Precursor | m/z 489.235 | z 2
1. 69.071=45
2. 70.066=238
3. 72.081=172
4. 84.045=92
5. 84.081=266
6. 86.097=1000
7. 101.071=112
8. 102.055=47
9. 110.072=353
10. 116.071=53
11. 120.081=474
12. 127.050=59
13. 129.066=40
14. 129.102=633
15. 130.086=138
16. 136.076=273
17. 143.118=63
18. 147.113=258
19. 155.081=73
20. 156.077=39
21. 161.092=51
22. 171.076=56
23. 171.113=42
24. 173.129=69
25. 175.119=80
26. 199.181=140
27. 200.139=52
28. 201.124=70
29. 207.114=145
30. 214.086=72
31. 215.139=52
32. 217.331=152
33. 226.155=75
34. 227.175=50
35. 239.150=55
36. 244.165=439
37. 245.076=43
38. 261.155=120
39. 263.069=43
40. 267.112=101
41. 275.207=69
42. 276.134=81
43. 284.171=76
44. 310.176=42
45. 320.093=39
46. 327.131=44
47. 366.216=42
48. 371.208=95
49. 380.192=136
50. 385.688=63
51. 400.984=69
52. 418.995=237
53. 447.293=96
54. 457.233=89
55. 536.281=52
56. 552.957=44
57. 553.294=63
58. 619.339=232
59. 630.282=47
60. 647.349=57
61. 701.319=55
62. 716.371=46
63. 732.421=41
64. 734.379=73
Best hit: GDM(ox)DVTVPK [0.90]
Modifications: oxidation on M3 | Elemental formula: C40H68N10O16S | Monoisotopic mass: 976.4535 Da | Share of listed intensity explained: 29% | Backbone bonds with an ion: 3 of 8 | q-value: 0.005 | Protein match: AHNAK nucleoprotein (Ahnak, E9Q616) | Protein's organism: Mus musculus | Order not shown by the fragments: G1-M3, D4-V7
Fragment assignments: 147.113 [y1] | 244.165 [y2] | 320.093 [b3] | 129.102 [y1-18] | 130.086 [y1-17] | 226.155 [y2-18] | 457.233 [precursor-64(2+)] | 70.066 [immonium P] | 72.081 [immonium V] | 84.081 [immonium K-17]
Looks chimeric with: IEHPGLSIGDTAKK, charge 3, m/z 489.27; its peaks: 275.207 [y2] | 380.192 [b3] | 447.293 [y4] | 619.339 [y6] | 647.349 [b6] | 732.421 [y7] | 734.379 [b7]

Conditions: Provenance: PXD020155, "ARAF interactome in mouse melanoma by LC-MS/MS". This one is from Mus musculus. Recorded for this sample: strain: NRAS-mutated mouse melanoma cells; material: cultured melanoma cells; medium: HAM F-12 with 10% fetal bovine serum; extract: anti-ARAF immunoprecipitation, on-bead tryptic digest. Cleavage enzyme: trypsin. MS/MS on Q Exactive HF-X, fragmentation by HCD.